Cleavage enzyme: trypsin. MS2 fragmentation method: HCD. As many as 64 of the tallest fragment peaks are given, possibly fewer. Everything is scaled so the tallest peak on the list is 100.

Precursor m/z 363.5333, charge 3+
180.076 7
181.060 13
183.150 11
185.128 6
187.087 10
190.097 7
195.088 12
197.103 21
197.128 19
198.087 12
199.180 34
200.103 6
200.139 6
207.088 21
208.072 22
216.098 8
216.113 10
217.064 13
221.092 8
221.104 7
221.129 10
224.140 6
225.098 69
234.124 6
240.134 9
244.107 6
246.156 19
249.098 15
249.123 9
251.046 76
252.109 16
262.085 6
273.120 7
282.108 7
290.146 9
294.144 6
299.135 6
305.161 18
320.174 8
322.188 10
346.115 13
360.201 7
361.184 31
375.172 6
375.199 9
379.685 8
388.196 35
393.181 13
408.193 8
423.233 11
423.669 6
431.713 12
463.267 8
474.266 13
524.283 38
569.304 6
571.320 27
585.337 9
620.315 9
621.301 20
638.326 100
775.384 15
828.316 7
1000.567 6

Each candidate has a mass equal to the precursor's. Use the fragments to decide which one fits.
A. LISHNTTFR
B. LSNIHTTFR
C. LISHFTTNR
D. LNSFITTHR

It's A: LISHNTTFR. How many b and y ions match? 7 for A, 3 for B, 4 for C and 0 for D.

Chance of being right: 99%
Ions assigned:
199.180	a2
305.161	y2-NH3
322.188	y2
375.199	b7-H2O(2+)
379.685	y6-NH3(2+)
388.196	y6(2+)
423.233	y3
431.713	y7(2+)
524.283	y4
620.315	y5-H2O
621.301	y5-NH3
638.326	y5
775.384	y6